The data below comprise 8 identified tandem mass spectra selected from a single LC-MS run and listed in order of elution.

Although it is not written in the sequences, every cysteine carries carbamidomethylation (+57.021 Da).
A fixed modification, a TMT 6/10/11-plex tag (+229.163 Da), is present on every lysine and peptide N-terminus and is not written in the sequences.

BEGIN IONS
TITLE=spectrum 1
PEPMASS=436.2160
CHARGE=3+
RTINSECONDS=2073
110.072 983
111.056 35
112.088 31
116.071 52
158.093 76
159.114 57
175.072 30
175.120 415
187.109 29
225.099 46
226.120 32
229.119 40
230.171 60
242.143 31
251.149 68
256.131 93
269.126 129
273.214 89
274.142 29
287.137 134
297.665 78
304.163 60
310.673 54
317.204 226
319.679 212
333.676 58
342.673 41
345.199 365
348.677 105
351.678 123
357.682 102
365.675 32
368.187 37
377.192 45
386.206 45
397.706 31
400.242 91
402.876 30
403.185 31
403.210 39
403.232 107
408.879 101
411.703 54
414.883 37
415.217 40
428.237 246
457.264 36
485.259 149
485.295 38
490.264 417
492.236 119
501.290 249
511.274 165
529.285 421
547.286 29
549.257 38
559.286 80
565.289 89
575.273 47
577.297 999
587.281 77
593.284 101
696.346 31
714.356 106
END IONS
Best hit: DM(+15.99)THSSVER
P(correct): 99%
Precursor error: +5.8 ppm | Explained intensity: 73%
Marked peaks: {"immonium H": 110.072, "immonium R-NH3": 112.088, "y1-NH3": 158.093, "internal-SV-CO": 159.114, "internal-SS": 175.072, "y1": 175.120, "internal-SV": 187.109, "internal-HS": 225.099, "internal-VE": 229.119, "intact tag": 230.171, "internal-SSV-H2O": 256.131, "internal-SSV": 274.142, "y2-NH3": 287.137, "y2": 304.163, "a1": 317.204, "b1": 345.199, "y6-H2O++": 348.677, "y6++": 357.682, "b4++": 365.675, "y3-NH3": 386.206, "internal-SSVE": 403.185, "y3": 403.232, "p-CH4SO+++": 414.883, "p-CH4SO+++ 13C": 415.217, "b2-CH4SO": 428.237, "y4": 490.264, "b2": 492.236, "b3-CH4SO": 529.285, "y5-H2O": 559.286, "a3": 565.289, "b3-H2O": 575.273, "y5": 577.297, "b3": 593.284, "y6-H2O": 696.346, "y6": 714.356}

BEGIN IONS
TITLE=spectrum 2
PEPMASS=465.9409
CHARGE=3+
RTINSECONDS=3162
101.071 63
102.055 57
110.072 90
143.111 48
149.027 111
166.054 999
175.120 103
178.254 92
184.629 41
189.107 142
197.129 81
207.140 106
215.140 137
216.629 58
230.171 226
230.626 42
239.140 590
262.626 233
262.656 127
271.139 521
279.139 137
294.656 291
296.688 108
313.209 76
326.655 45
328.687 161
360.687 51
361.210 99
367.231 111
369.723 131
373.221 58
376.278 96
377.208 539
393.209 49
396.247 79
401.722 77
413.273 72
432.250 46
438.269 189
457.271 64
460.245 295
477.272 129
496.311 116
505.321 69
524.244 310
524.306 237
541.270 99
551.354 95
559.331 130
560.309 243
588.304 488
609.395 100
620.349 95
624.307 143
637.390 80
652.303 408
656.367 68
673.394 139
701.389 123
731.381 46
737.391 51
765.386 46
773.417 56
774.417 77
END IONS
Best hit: HALPQDEK
P(correct): 90%
Precursor error: +6.1 ppm | Explained intensity: 11%
Marked peaks: {"immonium Q": 101.071, "immonium E": 102.055, "immonium H": 110.072, "intact tag": 230.171, "b1": 367.231, "y1": 376.278, "b2": 438.269, "y2": 505.321, "b3": 551.354, "y3": 620.349, "y4-NH3": 731.381}

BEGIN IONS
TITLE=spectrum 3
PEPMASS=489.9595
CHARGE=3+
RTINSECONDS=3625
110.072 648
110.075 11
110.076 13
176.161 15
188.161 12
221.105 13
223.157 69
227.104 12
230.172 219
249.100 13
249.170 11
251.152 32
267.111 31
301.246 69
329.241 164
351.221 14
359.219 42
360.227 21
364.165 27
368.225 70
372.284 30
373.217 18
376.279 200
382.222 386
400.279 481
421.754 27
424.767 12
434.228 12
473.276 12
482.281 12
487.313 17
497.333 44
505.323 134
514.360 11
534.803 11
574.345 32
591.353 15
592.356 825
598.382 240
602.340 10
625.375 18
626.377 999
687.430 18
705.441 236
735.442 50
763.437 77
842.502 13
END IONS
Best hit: VAPEHISEK
P(correct): 99%
Precursor error: +4.6 ppm | Explained intensity: 94%
Marked peaks: {"immonium H": 110.072, "internal-HI-CO": 223.157, "internal-PE": 227.104, "intact tag": 230.172, "internal-EH-H2O": 249.100, "internal-HI": 251.152, "internal-EH": 267.111, "a1": 301.246, "b1": 329.241, "internal-PEH": 364.165, "a2": 372.284, "b5-H2O++": 373.217, "y1": 376.279, "b5++": 382.222, "b2": 400.279, "y5++": 421.754, "b7-H2O++": 473.276, "b7++": 482.281, "y2-H2O": 487.313, "b3": 497.333, "y2": 505.323, "y7++": 534.803, "y3-H2O": 574.345, "y3": 592.356, "a4": 598.382, "b4": 626.377, "y4-H2O": 687.430, "y4": 705.441, "a5": 735.442, "b5": 763.437, "y5": 842.502}

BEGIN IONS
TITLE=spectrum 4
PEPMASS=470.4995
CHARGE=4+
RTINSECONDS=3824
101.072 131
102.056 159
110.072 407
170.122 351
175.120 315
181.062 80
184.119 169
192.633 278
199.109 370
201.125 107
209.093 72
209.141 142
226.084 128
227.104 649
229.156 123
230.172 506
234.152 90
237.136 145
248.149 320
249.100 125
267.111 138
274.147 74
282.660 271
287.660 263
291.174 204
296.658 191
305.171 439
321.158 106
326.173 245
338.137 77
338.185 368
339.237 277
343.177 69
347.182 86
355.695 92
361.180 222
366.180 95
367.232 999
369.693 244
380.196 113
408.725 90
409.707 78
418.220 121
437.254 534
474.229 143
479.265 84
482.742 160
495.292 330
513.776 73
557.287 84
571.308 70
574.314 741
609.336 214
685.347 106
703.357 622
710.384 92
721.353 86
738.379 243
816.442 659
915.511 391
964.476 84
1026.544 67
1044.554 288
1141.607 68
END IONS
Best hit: HQNEPEVLEHVYR
P(correct): 99%
Precursor error: +5.4 ppm | Explained intensity: 87%
Marked peaks: {"immonium Q": 101.072, "immonium E": 102.056, "immonium H": 110.072, "y1": 175.120, "b1++": 184.119, "internal-EP-CO": 199.109, "internal-EP-H2O": 209.093, "internal-HV-CO": 209.141, "internal-EP": 227.104, "intact tag": 230.172, "internal-HV": 237.136, "b2++": 248.149, "internal-EH-H2O": 249.100, "internal-EH": 267.111, "y4++": 287.660, "b3-NH3++": 296.658, "b3++": 305.171, "y2-NH3": 321.158, "internal-PEV": 326.173, "y2": 338.185, "a1": 339.237, "y5-H2O++": 343.177, "b4-NH3++": 361.180, "internal-EHV": 366.180, "b1": 367.232, "b4++": 369.693, "internal-LEH": 380.196, "y6++": 408.725, "b5-NH3++": 409.707, "b5++": 418.220, "y3": 437.254, "b6-NH3++": 474.229, "internal-VLEH": 479.265, "b6++": 482.742, "b2": 495.292, "y8-H2O++": 513.776, "y4-NH3": 557.287, "y9++": 571.308, "y4": 574.314, "b3": 609.336, "y5-H2O": 685.347, "y5": 703.357, "a4": 710.384, "b4-NH3": 721.353, "b4": 738.379, "y6": 816.442, "y7": 915.511, "b6": 964.476, "y8-H2O": 1026.544, "y8": 1044.554, "y9": 1141.607}

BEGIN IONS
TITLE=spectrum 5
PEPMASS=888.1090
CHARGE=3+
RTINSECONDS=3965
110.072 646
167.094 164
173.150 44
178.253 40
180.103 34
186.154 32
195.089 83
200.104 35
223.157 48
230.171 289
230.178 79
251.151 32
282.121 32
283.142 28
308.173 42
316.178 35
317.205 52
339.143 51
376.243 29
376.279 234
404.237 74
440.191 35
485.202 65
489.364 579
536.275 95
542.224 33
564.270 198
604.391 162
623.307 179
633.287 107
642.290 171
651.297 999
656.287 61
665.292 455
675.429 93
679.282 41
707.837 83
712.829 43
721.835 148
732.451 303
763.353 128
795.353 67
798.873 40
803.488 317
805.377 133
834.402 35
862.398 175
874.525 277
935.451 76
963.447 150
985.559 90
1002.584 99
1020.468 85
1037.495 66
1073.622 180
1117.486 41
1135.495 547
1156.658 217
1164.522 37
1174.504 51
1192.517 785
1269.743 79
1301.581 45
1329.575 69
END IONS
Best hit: SSCSPGGTGDGHLM(+15.99)AQAAGADLK
P(correct): 99%
Precursor error: +6.0 ppm | Explained intensity: 90%
Marked peaks: {"immonium H": 110.072, "internal-GH-CO": 167.094, "internal-GH": 195.089, "internal-AQ": 200.104, "internal-HL-CO": 223.157, "intact tag": 230.171, "internal-HL": 251.151, "internal-GHL": 308.173, "b1": 317.205, "a2": 376.243, "y1": 376.279, "b2": 404.237, "internal-PGGTGD": 485.202, "y2": 489.364, "a3": 536.275, "b3": 564.270, "y3": 604.391, "a4": 623.307, "b4-H2O": 633.287, "b4": 651.297, "b12-H2O++": 656.287, "b12++": 665.292, "y4": 675.429, "b13-H2O++": 712.829, "b13++": 721.835, "y5": 732.451, "b14++": 795.353, "y6": 803.488, "b6": 805.377, "a7": 834.402, "b7": 862.398, "y7": 874.525, "a8": 935.451, "b8": 963.447, "y8-NH3": 985.559, "y8": 1002.584, "b9": 1020.468, "y9": 1073.622, "b10-H2O": 1117.486, "b10": 1135.495, "y10-CH4SO": 1156.658, "a11": 1164.522, "b11-H2O": 1174.504, "b11": 1192.517, "y11-CH4SO": 1269.743, "a12": 1301.581, "b12": 1329.575}

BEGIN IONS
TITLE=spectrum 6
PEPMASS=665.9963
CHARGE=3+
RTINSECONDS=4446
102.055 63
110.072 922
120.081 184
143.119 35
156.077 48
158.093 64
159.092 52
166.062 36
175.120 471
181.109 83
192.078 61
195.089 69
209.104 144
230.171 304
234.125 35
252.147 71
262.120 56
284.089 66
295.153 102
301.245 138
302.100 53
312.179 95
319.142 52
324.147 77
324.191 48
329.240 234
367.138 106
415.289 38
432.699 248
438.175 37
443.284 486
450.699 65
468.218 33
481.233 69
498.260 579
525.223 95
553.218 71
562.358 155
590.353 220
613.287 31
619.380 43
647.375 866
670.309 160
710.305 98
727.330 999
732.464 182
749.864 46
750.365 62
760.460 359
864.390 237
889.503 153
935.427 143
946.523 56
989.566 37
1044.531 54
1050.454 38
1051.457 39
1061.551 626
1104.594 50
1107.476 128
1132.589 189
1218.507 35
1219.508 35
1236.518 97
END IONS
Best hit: VNFGIEGDAHGGDWHR
P(correct): 99%
Precursor error: +6.0 ppm | Explained intensity: 94%
Marked peaks: {"immonium E": 102.055, "immonium H": 110.072, "immonium F": 120.081, "y1-NH3": 158.093, "immonium W": 159.092, "y1": 175.120, "internal-AH-CO": 181.109, "internal-HG": 195.089, "internal-AH": 209.104, "intact tag": 230.171, "internal-NF-CO": 234.125, "internal-NF": 262.120, "internal-EGD-H2O": 284.089, "y2-NH3": 295.153, "a1": 301.245, "internal-EGD": 302.100, "y2": 312.179, "internal-NFG": 319.142, "internal-WH": 324.147, "b1": 329.240, "internal-HGGD": 367.138, "a2": 415.289, "y7++": 432.699, "b2": 443.284, "y8++": 468.218, "y3-NH3": 481.233, "y3": 498.260, "a3": 562.358, "b3": 590.353, "y4": 613.287, "a4": 619.380, "b4": 647.375, "y5": 670.309, "y6-NH3": 710.305, "y6": 727.330, "a5": 732.464, "b13++": 749.864, "b13++ 13C": 750.365, "b5": 760.460, "y7": 864.390, "b6": 889.503, "y8": 935.427, "b7": 946.523, "b8-NH3": 1044.531, "y9": 1050.454, "y9 13C": 1051.457, "b8": 1061.551, "a9": 1104.594, "y10": 1107.476, "b9": 1132.589, "y11-H2O": 1218.507, "y11-H2O 13C": 1219.508, "y11": 1236.518}

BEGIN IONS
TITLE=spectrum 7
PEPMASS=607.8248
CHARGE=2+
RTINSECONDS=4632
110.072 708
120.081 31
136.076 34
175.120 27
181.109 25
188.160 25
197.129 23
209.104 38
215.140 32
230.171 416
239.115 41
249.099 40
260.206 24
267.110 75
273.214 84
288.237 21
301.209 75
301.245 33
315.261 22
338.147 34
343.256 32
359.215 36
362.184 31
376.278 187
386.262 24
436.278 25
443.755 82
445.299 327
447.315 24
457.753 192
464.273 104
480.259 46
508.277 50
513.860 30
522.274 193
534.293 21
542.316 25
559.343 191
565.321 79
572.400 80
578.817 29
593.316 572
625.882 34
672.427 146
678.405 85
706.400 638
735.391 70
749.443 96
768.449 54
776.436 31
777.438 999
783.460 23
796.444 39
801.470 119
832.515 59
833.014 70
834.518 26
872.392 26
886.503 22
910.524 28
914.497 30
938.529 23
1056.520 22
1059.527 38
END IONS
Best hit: IYNDFTGR
P(correct): 90%
Precursor error: +4.6 ppm | Explained intensity: 10%
Marked peaks: {"immonium F": 120.081, "immonium Y": 136.076, "y1": 175.120, "intact tag": 230.171, "a1": 315.261, "b1": 343.256, "y4": 480.259, "b4": 735.391, "y7": 872.392}

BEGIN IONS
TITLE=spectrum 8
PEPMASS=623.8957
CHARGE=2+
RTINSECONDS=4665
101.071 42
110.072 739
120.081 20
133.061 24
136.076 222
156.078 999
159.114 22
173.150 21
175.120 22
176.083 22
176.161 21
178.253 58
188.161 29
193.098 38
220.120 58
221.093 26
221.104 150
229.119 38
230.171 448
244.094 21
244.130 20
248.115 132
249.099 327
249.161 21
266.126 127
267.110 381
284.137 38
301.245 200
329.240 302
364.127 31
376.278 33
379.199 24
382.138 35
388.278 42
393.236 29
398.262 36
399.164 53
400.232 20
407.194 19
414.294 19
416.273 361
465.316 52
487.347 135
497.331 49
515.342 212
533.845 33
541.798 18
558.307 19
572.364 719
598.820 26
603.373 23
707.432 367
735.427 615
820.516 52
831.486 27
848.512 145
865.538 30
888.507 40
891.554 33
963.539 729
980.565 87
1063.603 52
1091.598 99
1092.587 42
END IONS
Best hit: IASLGAEK
P(correct): 85%
Precursor error: +5.6 ppm | Explained intensity: 6%
Marked peaks: {"intact tag": 230.171, "y1": 376.278, "b2": 414.294}

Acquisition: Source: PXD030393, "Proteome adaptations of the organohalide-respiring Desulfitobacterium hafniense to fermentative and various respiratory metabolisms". Organism: Desulfitobacterium hafniense DCB-2. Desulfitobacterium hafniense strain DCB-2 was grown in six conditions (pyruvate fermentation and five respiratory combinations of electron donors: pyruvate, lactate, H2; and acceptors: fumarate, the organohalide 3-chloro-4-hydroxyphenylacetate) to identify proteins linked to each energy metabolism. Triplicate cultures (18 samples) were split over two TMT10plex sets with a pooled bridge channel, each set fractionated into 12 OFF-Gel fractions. Recorded for this sample: strain: DCB-2; material: cells; extract: OFF-Gel peptide fraction; fraction: 05. Digestion: trypsin. The peptide ions were fragmented by HCD; the mass spectrometer was Orbitrap Fusion Lumos.